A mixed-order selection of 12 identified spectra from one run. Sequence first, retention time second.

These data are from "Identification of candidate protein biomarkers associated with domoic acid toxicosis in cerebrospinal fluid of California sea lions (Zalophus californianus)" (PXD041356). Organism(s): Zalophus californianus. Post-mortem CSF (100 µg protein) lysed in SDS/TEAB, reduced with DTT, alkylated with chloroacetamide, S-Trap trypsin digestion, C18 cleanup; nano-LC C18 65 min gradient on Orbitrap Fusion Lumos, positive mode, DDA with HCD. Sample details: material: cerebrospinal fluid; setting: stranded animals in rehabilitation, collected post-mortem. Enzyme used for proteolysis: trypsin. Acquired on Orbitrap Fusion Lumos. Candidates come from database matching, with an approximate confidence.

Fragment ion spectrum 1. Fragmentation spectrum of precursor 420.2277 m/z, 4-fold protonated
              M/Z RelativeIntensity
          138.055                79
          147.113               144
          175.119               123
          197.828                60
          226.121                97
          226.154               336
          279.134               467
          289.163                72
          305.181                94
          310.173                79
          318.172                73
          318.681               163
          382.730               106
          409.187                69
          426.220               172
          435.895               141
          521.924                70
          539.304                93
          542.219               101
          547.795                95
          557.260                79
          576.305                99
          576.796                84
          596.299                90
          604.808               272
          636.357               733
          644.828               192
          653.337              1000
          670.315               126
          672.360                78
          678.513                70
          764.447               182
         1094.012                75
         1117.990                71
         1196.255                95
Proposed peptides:
1) FPKPGGSQDKPLHNR (confidence 99%)
What each peak is:
m/z 653.337: y(12)^2
m/z 636.357: y(5)
m/z 226.154: int. PK
m/z 604.808: y(11)^2
m/z 644.828: y(12)-17^2
m/z 764.447: y(6)
m/z 426.220: y(3)
m/z 318.681: y(5)^2
m/z 435.895: y(12)^3
m/z 175.119: y(1)
m/z 382.730: y(6)^2
m/z 542.219: int. PGGSQD
m/z 576.305: y(10)^2
m/z 547.795: y(9)^2
m/z 539.304: y(4)
m/z 596.299: y(11)-17^2
m/z 310.173: y(5)-17^2
m/z 289.163: y(2)
RT: 24.9 min

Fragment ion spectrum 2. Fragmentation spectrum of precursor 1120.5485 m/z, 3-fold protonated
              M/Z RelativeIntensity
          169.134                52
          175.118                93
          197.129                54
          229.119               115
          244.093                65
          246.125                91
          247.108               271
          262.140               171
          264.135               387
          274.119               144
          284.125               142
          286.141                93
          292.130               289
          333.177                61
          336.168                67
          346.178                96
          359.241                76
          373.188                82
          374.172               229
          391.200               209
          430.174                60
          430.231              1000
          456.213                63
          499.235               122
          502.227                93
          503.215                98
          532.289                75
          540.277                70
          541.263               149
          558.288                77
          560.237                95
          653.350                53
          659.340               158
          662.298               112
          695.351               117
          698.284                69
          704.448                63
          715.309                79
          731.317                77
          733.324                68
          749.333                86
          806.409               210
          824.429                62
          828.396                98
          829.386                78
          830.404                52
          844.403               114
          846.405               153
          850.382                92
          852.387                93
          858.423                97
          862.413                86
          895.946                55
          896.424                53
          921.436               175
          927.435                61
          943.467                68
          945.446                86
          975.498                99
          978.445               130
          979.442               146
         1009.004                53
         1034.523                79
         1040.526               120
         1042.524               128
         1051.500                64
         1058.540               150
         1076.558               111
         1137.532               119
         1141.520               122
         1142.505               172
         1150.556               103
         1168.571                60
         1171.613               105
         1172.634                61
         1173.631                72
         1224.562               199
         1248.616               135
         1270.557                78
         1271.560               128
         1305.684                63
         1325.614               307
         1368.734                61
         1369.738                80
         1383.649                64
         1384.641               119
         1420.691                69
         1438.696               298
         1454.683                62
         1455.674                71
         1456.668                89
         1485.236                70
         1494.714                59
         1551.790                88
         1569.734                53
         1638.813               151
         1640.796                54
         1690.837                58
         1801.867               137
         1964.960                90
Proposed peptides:
1) QYVEGSSIPVPTHYYSILTSCLDFTQPADK (confidence 99%)
What each peak is:
m/z 430.231: y(4)
m/z 264.135: a(2)
m/z 1325.614: y(12)
m/z 1438.696: y(13)
m/z 292.130: b(2)
m/z 374.172: b(3)-17
m/z 806.409: y(7)
m/z 391.200: b(3)
m/z 1224.562: y(11)
m/z 921.436: y(8)
m/z 262.140: y(2)
m/z 659.340: y(6)
m/z 846.405: b(8)-18
m/z 1638.813: y(15)
m/z 541.263: y(5)-17
m/z 274.119: b(2)-18
m/z 284.125: int. PAD
m/z 1801.867: y(16)
m/z 1248.616: y(22)^2
m/z 1042.524: b(10)-18
m/z 499.235: int. PTHY
m/z 1137.532: y(10)
m/z 695.351: int. PVPTHY
m/z 229.119: int. VE
m/z 662.298: int. PTHYY
m/z 1150.556: y(20)^2
m/z 503.215: b(4)-17
m/z 560.237: b(5)-17
m/z 286.141: int. VEG
m/z 502.227: b(4)-18
m/z 1964.960: y(17)
m/z 1551.790: y(14)
m/z 749.333: int. PTHYYS
m/z 373.188: b(3)-18
m/z 1034.523: y(9)
m/z 558.288: y(5)
m/z 532.289: int. PVPTH
m/z 1485.236: y(27)^2
m/z 540.277: y(5)-18
m/z 1420.691: y(26)^2
m/z 943.467: b(9)-18
m/z 733.324: b(7)-18
m/z 336.168: int. PTH
m/z 1051.500: y(18)^2
m/z 333.177: y(3)
m/z 197.129: int. PV
m/z 896.424: b(16)-17^2
m/z 1009.004: b(18)-18^2
m/z 169.134: int. PV-28
RT: 74.7 min

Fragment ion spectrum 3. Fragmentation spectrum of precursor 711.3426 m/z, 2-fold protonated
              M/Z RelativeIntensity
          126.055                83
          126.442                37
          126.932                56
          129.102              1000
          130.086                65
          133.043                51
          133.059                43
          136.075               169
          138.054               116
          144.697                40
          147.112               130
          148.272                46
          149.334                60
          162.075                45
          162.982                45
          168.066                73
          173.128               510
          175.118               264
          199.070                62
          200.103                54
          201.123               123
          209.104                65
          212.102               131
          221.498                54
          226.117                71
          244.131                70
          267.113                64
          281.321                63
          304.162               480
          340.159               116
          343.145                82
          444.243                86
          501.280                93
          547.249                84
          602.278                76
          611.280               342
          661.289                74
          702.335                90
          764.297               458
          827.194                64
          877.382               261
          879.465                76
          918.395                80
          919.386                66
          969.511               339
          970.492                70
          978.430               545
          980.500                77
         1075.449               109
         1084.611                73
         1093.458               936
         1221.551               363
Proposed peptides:
1) SIKDTICNQDER (confidence 99%)
What each peak is:
m/z 1093.458: y(9)
m/z 978.430: y(8)
m/z 173.128: a(2)
m/z 304.162: y(2)
m/z 764.297: y(6)
m/z 1221.551: y(10)
m/z 611.280: y(10)^2
m/z 175.118: y(1)
m/z 877.382: y(7)
m/z 201.123: b(2)
m/z 1075.449: y(9)-18
m/z 702.335: p-18^2
m/z 444.243: b(4)
m/z 547.249: y(4)
m/z 602.278: y(10)-18^2
m/z 661.289: y(5)
m/z 244.131: int. KD
RT: 33.0 min

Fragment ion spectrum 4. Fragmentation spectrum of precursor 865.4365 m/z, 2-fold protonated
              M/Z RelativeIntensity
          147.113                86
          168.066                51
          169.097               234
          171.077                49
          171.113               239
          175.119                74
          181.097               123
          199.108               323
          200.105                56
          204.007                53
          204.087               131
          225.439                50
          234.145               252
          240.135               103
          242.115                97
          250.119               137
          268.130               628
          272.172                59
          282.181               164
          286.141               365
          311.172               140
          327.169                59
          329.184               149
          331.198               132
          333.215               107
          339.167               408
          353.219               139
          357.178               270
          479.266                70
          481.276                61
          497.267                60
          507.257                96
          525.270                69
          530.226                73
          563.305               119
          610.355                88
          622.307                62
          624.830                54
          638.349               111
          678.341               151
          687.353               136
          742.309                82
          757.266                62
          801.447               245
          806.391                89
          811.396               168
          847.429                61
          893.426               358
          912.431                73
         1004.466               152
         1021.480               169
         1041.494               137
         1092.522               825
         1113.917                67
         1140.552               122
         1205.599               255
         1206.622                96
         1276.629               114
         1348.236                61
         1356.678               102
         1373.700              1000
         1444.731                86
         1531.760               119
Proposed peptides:
1) PTSAPAIAQSQDTEVSK (confidence 99%)
What each peak is:
m/z 1373.700: y(13)
m/z 1092.522: y(10)
m/z 268.130: b(3)-18
m/z 339.167: b(4)-18
m/z 286.141: b(3)
m/z 893.426: y(8)
m/z 199.108: b(2)
m/z 357.178: b(4)
m/z 1205.599: y(11)
m/z 234.145: y(2)
m/z 171.113: a(2)
m/z 169.097: int. AP
m/z 1021.480: y(9)
m/z 282.181: int. PAI
m/z 1004.466: y(9)-17
m/z 678.341: y(6)
m/z 329.184: a(4)
m/z 353.219: int. APAI
m/z 687.353: y(13)^2
m/z 181.097: b(2)-18
m/z 563.305: y(5)
m/z 1531.760: y(15)
m/z 1276.629: y(12)
m/z 638.349: b(7)
m/z 333.215: y(3)
m/z 240.135: int. APA
m/z 1356.678: y(13)-17
m/z 507.257: b(6)-18
m/z 806.391: y(7)
m/z 610.355: a(7)
m/z 147.113: y(1)
m/z 1444.731: y(14)
m/z 525.270: b(6)
m/z 481.276: int. PAIAQ
m/z 327.169: int. SAPA
m/z 200.105: int. AQ
RT: 35.7 min

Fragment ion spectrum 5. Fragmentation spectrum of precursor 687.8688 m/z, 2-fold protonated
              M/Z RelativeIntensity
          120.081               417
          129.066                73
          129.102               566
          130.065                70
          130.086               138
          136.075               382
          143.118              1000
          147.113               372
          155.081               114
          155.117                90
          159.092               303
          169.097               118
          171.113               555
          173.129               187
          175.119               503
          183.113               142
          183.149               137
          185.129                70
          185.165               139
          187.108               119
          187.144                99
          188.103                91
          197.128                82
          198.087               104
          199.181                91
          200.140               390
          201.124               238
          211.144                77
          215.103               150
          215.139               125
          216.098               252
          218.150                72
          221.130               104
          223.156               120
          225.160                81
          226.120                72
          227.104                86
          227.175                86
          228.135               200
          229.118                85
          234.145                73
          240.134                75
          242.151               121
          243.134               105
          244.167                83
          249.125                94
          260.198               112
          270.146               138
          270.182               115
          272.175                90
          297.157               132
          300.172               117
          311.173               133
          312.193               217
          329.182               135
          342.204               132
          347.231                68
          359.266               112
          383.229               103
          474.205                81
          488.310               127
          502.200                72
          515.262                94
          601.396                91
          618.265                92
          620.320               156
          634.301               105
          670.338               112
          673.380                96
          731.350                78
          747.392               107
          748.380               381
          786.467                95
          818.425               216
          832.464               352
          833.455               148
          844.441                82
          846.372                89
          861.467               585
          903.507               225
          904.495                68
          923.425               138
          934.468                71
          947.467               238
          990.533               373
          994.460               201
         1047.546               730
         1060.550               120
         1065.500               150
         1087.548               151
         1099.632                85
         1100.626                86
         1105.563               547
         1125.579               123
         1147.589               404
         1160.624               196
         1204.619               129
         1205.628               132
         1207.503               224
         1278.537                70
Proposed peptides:
1) GLVDSACQLEVLK (confidence 99%)
What each peak is:
m/z 143.118: a(2)
m/z 129.102: y(1)-18
m/z 171.113: b(2)
m/z 1105.563: y(10)
m/z 990.533: y(9)
m/z 147.113: y(1)
m/z 832.464: y(7)
m/z 903.507: y(8)
m/z 1087.548: y(10)-18
m/z 130.086: y(1)-17
m/z 342.204: int. LEV
m/z 1205.628: y(11) M+1
m/z 1204.619: y(11)
m/z 488.310: y(4)
m/z 270.182: b(3)
m/z 359.266: y(3)
m/z 260.198: y(2)
m/z 601.396: y(5)
m/z 474.205: int. CQLE
RT: 65.5 min

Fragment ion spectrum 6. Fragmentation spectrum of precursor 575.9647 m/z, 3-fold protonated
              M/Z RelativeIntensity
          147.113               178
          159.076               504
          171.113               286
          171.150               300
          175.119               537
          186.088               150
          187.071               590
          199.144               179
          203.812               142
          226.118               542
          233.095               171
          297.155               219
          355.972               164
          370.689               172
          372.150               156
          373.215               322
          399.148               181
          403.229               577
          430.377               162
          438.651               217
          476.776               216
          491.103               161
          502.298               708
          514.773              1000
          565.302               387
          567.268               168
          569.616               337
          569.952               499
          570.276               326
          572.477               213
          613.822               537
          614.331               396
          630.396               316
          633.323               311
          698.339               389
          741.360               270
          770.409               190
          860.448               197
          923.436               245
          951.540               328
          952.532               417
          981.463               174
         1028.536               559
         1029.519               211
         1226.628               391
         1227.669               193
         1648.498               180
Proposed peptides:
1) GEANKPTPADN[Deamidated]KVIDR (confidence 99%)
What each peak is:
m/z 514.773: y(9)^2
m/z 502.298: y(4)
m/z 187.071: b(2)
m/z 403.229: y(3)
m/z 1028.536: y(9)
m/z 175.119: y(1)
m/z 613.822: y(11)^2
m/z 159.076: a(2)
m/z 569.952: p-18^3
m/z 1226.628: y(11)
m/z 698.339: b(7)
m/z 565.302: y(10)^2
m/z 373.215: y(6)^2
m/z 630.396: y(5)
m/z 860.448: y(7)
m/z 770.409: y(14)^2
m/z 399.148: int. PADN[Deamidated]
m/z 981.463: b(10)
m/z 372.150: b(4)
m/z 186.088: int. AN
RT: 26.1 min

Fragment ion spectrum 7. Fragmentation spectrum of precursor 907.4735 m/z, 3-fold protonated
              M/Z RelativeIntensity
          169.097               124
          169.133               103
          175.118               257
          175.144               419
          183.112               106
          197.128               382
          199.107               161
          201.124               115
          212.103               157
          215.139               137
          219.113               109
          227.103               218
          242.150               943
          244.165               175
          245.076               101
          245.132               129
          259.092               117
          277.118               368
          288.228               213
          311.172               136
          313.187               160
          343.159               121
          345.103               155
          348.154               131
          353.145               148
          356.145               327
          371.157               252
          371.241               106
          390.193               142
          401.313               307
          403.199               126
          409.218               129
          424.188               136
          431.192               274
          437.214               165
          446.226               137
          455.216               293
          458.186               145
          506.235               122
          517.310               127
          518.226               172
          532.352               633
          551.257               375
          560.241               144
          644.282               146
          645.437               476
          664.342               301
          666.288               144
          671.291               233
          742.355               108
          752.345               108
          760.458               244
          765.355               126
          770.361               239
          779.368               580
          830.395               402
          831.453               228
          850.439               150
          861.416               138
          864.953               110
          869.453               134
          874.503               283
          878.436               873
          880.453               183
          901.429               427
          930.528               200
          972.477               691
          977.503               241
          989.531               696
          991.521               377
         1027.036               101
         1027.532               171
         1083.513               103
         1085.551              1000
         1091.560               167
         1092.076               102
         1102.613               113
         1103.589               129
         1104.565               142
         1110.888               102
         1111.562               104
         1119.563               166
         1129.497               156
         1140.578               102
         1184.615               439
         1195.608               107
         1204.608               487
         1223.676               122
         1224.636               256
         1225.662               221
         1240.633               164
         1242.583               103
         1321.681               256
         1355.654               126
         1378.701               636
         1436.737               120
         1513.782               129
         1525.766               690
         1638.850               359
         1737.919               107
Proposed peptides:
1) AAVAPEEVSEVIFGHVLAAGCGQNPVR (confidence 90%)
What each peak is:
m/z 1085.551: y(11)
m/z 242.150: b(3)
m/z 972.477: y(10)
m/z 1525.766: y(15)
m/z 1378.701: y(14)
m/z 1204.608: y(23)^2
m/z 1184.615: y(12)
m/z 901.429: y(9)
m/z 830.395: y(8)
m/z 1638.850: y(16)
m/z 356.145: int. PEE
m/z 455.216: int. PEEV
m/z 175.118: y(1)
m/z 1321.681: y(13)
m/z 977.503: y(19)^2
m/z 671.291: int. PEEVSE
m/z 1027.532: y(20)^2 M+1
m/z 1091.560: y(21)^2
m/z 313.187: b(4)
m/z 311.172: int. NPV
m/z 869.453: y(17)^2
m/z 1195.608: b(12)
m/z 1737.919: y(17)
m/z 371.241: y(3)
m/z 1027.036: y(20)^2
RT: 73.1 min

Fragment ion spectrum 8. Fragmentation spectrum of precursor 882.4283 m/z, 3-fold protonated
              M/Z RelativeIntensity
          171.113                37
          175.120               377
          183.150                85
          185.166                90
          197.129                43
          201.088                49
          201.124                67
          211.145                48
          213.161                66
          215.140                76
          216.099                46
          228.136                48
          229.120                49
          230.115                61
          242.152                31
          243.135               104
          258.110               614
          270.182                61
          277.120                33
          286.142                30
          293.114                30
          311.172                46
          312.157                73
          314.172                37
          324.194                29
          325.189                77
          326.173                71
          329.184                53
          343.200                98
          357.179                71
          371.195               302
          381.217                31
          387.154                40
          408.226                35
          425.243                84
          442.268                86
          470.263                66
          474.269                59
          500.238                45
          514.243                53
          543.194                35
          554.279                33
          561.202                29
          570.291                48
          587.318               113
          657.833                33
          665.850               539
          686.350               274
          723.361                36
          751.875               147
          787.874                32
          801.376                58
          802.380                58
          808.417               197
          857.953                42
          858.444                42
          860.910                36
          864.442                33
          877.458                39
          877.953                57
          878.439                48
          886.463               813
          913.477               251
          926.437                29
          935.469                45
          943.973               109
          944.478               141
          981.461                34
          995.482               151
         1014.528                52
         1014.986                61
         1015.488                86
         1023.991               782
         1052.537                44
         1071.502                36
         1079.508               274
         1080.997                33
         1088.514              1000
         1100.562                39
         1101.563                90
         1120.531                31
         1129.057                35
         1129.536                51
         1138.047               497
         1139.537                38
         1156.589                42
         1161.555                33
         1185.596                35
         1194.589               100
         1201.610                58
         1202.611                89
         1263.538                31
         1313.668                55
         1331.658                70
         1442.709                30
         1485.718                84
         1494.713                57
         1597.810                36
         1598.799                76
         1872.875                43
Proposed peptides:
1) GAELVEGCDGVLGDNFRPTQPLSDR (confidence 99%)
What each peak is:
m/z 1088.514: y(20)^2
m/z 886.463: y(16)^2
m/z 1023.991: y(19)^2
m/z 258.110: b(3)
m/z 665.850: y(11)^2
m/z 1138.047: y(21)^2
m/z 175.120: y(1)
m/z 371.195: b(4)
m/z 1079.508: y(20)-18^2
m/z 913.477: y(8)
m/z 808.417: y(14)^2
m/z 995.482: y(18)^2
m/z 751.875: y(13)^2
m/z 944.478: y(17)^2 M+1
m/z 587.318: y(5)
m/z 943.973: y(17)^2
m/z 243.135: int. EL
m/z 1194.589: y(22)^2
m/z 343.200: a(4)
m/z 185.166: int. LV-28
m/z 1015.488: y(19)-18^2 M+1
m/z 442.268: a(5)
m/z 183.150: int. PL-28
m/z 1485.718: y(13)-17
m/z 1598.799: y(14)-17
m/z 215.140: int. EL-28
m/z 201.124: int. LS
m/z 470.263: b(5)
m/z 213.161: int. LV
m/z 1014.986: y(19)-18^2
m/z 230.115: a(3)
m/z 270.182: int. GVL
m/z 877.953: y(16)-17^2
m/z 1313.668: y(11)-17
m/z 1129.536: y(21)-17^2
m/z 229.120: int. VE
m/z 201.088: int. AE
m/z 570.291: y(5)-17
m/z 211.145: int. PL
m/z 935.469: y(17)-17^2
m/z 857.953: y(15)^2
m/z 877.458: y(16)-18^2
m/z 171.113: int. LG
m/z 314.172: int. AEL
m/z 723.361: y(12)^2
m/z 1597.810: y(14)-18
m/z 1185.596: y(22)-18^2
m/z 286.142: int. VEG
RT: 64.8 min

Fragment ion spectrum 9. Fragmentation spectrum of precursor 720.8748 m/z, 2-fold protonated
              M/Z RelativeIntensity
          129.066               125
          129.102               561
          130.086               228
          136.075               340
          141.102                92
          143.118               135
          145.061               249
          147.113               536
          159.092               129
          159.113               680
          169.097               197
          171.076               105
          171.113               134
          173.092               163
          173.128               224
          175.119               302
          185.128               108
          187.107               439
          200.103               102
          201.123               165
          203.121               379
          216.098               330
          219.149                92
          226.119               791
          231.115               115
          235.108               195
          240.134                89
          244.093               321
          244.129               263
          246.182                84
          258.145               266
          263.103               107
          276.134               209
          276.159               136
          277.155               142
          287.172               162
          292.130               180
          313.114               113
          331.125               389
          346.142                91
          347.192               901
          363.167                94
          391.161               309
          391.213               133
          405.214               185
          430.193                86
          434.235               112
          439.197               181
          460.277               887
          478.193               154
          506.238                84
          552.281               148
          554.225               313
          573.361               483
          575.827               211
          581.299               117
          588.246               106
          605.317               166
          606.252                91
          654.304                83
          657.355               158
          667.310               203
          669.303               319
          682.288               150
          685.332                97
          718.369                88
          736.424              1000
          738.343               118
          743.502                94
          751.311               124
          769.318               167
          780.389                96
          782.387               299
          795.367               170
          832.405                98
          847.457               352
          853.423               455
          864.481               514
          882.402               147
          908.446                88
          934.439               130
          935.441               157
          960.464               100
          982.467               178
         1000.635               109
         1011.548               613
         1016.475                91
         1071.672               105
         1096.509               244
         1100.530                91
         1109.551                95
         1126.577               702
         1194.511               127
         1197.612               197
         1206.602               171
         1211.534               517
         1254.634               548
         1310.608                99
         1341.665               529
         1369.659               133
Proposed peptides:
1) VSGADFQYIIAEK (confidence 99%)
What each peak is:
m/z 736.424: y(6)
m/z 347.192: y(3)
m/z 460.277: y(4)
m/z 226.119: b(3)-18
m/z 1126.577: y(9)
m/z 159.113: a(2)
m/z 1011.548: y(8)
m/z 129.102: y(1)-18
m/z 1254.634: y(11)
m/z 147.113: y(1)
m/z 1341.665: y(12)
m/z 864.481: y(7)
m/z 573.361: y(5)
m/z 187.107: b(2)
m/z 331.125: int. SGAD
m/z 847.457: y(7)-17
m/z 136.075: imm(Y)
m/z 216.098: int. SGA
m/z 244.093: int. GAD
m/z 554.225: int. DFQY
m/z 391.161: int. DFQ
m/z 258.145: y(2)-18
m/z 244.129: b(3)
m/z 145.061: int. SG
m/z 130.086: y(1)-17
m/z 276.134: int. FQ
m/z 169.097: b(2)-18
m/z 1197.612: y(10)
m/z 235.108: int. DF-28
m/z 405.214: int. QYI
m/z 439.197: int. FQY
m/z 292.130: int. QY
m/z 552.281: int. FQYI
m/z 277.155: int. YI
m/z 276.159: y(2)
m/z 129.066: int. GA
m/z 185.128: int. IA
m/z 263.103: int. DF
m/z 1109.551: y(9)-17
m/z 430.193: b(5)
RT: 60.2 min

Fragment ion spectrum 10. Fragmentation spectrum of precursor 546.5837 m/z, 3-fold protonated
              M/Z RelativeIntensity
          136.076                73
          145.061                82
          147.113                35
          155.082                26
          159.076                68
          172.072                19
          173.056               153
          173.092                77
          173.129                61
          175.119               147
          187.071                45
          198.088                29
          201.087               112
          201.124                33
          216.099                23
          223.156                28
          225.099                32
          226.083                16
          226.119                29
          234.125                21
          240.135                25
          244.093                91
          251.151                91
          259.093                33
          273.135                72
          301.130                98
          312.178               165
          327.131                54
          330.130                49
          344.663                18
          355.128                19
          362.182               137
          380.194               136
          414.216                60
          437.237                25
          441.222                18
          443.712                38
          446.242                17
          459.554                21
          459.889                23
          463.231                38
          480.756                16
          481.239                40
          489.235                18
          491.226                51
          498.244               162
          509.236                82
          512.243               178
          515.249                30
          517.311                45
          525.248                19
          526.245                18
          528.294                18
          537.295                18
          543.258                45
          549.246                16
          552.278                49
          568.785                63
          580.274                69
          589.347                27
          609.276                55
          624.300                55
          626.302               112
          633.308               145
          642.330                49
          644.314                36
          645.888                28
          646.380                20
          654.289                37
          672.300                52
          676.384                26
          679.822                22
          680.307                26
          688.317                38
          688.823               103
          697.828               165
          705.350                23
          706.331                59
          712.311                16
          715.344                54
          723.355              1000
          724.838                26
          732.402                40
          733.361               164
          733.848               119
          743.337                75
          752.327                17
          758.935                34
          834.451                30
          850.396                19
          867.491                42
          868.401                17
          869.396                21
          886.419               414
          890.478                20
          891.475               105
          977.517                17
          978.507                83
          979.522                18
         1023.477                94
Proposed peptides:
1) GDAEELHYPQGEHR (confidence 99%)
What each peak is:
m/z 723.355: y(6)
m/z 886.419: y(7)
m/z 512.243: y(8)^2
m/z 697.828: y(11)^2
m/z 312.178: y(2)
m/z 498.244: y(4)
m/z 173.056: b(2)
m/z 175.119: y(1)
m/z 633.308: y(10)^2
m/z 362.182: y(6)^2
m/z 380.194: int. ELH
m/z 201.087: int. AE
m/z 626.302: y(5)
m/z 688.823: y(11)-18^2
m/z 301.130: int. HY
m/z 1023.477: y(8)
m/z 251.151: int. LH
m/z 244.093: b(3)
m/z 145.061: a(2)
m/z 509.236: int. EELH
m/z 173.092: int. AE-28
m/z 136.076: imm(Y)
m/z 273.135: int. HY-28
m/z 159.076: int. DA-28
m/z 568.785: y(9)^2
m/z 414.216: int. LHY
m/z 706.331: y(6)-17
m/z 609.276: y(5)-17
m/z 624.300: y(10)-18^2
m/z 330.130: int. AEE
m/z 187.071: int. DA
m/z 543.258: int. ELHY
m/z 443.712: y(7)^2
m/z 259.093: int. EE
m/z 226.119: int. PQ
m/z 223.156: int. LH-28
m/z 724.838: y(12)-17^2
m/z 705.350: y(6)-18
m/z 216.099: a(3)
m/z 869.396: y(7)-17
m/z 355.128: b(4)-18
m/z 441.222: y(3)
m/z 526.245: int. HYPQ
m/z 489.235: y(12)^3
m/z 752.327: b(7)
m/z 868.401: y(7)-18
m/z 549.246: int. PQGEH
m/z 226.083: b(3)-18
RT: 28.5 min

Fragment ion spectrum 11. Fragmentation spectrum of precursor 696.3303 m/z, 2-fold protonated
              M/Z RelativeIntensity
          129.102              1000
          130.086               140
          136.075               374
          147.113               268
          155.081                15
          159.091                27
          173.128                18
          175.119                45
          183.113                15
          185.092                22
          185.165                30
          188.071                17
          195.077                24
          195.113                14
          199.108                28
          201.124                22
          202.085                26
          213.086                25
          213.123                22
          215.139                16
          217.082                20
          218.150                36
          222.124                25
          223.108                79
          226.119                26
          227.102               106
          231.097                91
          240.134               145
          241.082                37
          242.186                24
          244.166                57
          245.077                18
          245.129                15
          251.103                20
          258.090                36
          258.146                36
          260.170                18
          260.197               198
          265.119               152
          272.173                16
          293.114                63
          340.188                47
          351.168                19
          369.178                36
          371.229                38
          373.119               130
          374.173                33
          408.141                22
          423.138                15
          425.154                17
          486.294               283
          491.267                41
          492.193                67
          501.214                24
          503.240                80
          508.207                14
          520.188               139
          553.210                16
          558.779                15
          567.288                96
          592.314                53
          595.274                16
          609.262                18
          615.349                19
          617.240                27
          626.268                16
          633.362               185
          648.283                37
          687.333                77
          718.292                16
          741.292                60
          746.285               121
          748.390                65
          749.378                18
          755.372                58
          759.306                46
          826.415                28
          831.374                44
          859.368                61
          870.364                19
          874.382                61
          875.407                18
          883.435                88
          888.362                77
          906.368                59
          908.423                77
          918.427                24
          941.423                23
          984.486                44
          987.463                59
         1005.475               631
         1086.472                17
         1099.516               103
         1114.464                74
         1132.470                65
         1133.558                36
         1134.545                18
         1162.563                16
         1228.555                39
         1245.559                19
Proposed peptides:
1) EEKPC[Carbamidomethyl]DFPEIK (confidence 99%)
What each peak is:
m/z 129.102: y(1)-18
m/z 1005.475: y(8)
m/z 486.294: y(4)
m/z 147.113: y(1)
m/z 260.197: y(2)
m/z 633.362: y(5)
m/z 240.134: int. EK-18
m/z 130.086: y(1)-17
m/z 520.188: int. PC[Carbamidomethyl]DF
m/z 373.119: int. PC[Carbamidomethyl]D
m/z 746.285: int. PC[Carbamidomethyl]DFPE
m/z 227.102: int. PE
m/z 567.288: y(9)^2
m/z 231.097: a(2)
m/z 503.240: y(8)^2
m/z 908.423: y(7)
m/z 888.362: b(7)-18
m/z 1114.464: b(9)-18
m/z 1132.470: b(9)
m/z 748.390: y(6)
m/z 741.292: b(6)-18
m/z 906.368: b(7)
m/z 987.463: y(8)-18
m/z 340.188: int. PEI
m/z 759.306: b(6)
m/z 371.229: y(3)-18
m/z 241.082: b(2)-18
m/z 369.178: b(3)-18
m/z 258.090: int. PC[Carbamidomethyl]
m/z 258.146: int. EK
m/z 374.173: int. FPE
m/z 199.108: int. PE-28
m/z 617.240: int. PC[Carbamidomethyl]DFP
m/z 242.186: y(2)-18
m/z 501.214: int. KPC[Carbamidomethyl]D
m/z 1245.559: b(10)
m/z 615.349: y(5)-18
m/z 626.268: b(5)-18
m/z 245.129: int. FP
m/z 558.779: y(9)-17^2
m/z 423.138: int. C[Carbamidomethyl]DF
RT: 40.0 min

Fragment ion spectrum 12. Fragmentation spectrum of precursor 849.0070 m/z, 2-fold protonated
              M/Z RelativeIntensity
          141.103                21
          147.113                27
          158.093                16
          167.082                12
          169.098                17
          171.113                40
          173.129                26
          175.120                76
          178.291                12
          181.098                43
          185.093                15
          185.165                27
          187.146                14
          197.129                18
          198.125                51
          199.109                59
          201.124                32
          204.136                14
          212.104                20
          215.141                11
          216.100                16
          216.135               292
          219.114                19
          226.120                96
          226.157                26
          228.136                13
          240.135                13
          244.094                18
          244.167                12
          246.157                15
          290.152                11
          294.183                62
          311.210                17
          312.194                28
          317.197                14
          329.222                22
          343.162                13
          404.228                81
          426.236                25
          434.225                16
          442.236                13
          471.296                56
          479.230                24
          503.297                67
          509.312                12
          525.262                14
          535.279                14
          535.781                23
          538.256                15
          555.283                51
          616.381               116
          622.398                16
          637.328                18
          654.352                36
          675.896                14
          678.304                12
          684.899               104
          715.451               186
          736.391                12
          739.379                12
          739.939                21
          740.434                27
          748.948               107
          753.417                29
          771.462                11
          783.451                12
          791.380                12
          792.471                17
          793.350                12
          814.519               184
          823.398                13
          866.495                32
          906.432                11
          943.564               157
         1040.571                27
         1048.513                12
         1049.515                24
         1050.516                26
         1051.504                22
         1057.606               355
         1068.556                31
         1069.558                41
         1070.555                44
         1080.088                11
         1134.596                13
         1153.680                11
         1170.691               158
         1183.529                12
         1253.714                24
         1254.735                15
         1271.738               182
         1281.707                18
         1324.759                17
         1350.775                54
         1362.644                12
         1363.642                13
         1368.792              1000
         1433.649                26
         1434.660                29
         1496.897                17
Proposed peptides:
1) ISKPTLNEVVIVSAAR (confidence 99%)
What each peak is:
m/z 1368.792: y(13)
m/z 1057.606: y(10)
m/z 216.135: int. SK
m/z 715.451: y(7)
m/z 814.519: y(8)
m/z 1271.738: y(12)
m/z 1170.691: y(11)
m/z 943.564: y(9)
m/z 616.381: y(6)
m/z 748.948: y(14)^2
m/z 684.899: y(13)^2
m/z 404.228: y(4)
m/z 175.120: y(1)
m/z 503.297: y(5)
m/z 199.109: int. PT
m/z 1350.775: y(13)-18
m/z 555.283: int. PTLNE
m/z 198.125: int. SK-18
m/z 181.098: int. PT-18
m/z 171.113: int. PT-28
m/z 654.352: int. PTLNEV
m/z 201.124: b(2)
m/z 312.194: b(3)-17
m/z 740.434: y(14)-17^2
m/z 1040.571: y(10)-17
m/z 173.129: a(2)
m/z 226.157: int. KP
m/z 426.236: int. PTLN
m/z 329.222: b(3)
m/z 739.939: y(14)-18^2
m/z 197.129: int. TL-18
m/z 244.094: int. NE
m/z 1496.897: y(14)
m/z 792.471: y(15)^2
m/z 311.210: b(3)-18
m/z 622.398: b(6)-18
m/z 216.100: int. NE-28
m/z 158.093: y(1)-17
m/z 246.157: y(2)
m/z 317.197: y(3)
m/z 675.896: y(13)-18^2
m/z 187.146: int. TL-28
m/z 343.162: int. NEV
m/z 228.136: int. LN
m/z 509.312: b(5)-18
m/z 215.141: int. TL
RT: 52.6 min